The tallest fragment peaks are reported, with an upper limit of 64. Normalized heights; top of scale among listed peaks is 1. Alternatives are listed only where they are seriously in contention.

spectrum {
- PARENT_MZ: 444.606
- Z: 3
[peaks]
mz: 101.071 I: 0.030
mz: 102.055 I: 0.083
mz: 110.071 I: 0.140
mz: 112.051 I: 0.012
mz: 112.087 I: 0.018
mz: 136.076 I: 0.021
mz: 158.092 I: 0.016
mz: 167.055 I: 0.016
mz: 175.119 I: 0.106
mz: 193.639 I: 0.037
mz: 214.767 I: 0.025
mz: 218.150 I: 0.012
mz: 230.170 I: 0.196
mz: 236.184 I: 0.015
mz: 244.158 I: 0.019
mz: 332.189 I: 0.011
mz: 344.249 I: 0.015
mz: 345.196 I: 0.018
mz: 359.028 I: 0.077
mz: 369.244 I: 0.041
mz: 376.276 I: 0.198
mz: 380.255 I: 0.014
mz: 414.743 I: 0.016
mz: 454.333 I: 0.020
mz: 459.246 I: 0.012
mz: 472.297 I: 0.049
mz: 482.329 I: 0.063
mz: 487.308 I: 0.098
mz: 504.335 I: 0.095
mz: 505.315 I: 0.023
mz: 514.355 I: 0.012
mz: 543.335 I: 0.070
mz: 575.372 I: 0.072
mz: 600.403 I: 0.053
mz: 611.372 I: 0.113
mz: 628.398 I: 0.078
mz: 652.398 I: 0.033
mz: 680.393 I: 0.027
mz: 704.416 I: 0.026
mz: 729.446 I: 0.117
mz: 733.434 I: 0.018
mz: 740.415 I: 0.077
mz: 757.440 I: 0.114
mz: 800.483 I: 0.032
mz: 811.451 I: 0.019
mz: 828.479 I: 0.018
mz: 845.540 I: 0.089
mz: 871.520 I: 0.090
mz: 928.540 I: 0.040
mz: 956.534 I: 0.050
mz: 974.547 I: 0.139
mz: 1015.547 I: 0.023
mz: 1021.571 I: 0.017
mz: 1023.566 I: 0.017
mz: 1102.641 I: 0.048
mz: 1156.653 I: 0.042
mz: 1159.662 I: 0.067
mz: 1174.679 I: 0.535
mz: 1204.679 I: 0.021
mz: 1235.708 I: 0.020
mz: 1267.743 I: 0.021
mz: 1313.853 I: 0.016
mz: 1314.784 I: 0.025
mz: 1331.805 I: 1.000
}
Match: (+229.16)-RLEEAQK(+229.16), 0.99
Modified residues: a TMT 6/10/11-plex tag on the N-terminus and a TMT 6/10/11-plex tag on K7 | Formula: C52[13C]8H104N14[15N]2O17 | Explained intensity: 57% | Bonds covered: 5 of 6 | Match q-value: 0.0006 | Neutral mass: 1330.796 Da
Explained peaks:
  1331.81 prec
  376.28 y1
  230.17 tag ion
  729.45 a4
  757.44 b4
  611.37 b3-17
  487.31 y2-17
  504.34 y2
  102.06 E immonium
  628.40 b3
  740.42 b4-17
  575.37 y3
  482.33 b2-17
  600.40 a3
  956.53 b6
  928.54 a6
  193.64 b1^2
  800.48 a5
  101.07 Q immonium
  704.42 y4
  244.16 y2-17^2
  811.45 b5-17
  828.48 b5
  112.09 R-17 immonium
  414.74 b5^2

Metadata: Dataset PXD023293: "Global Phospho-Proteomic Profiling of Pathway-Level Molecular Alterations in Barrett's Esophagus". The sample was taken from Homo sapiens. Protein digestion was performed with trypsin. Measurements were performed with Q Exactive HF-X as the instrument. Processing: isotope clusters collapsed and converted to charge 1; other peaks left as measured.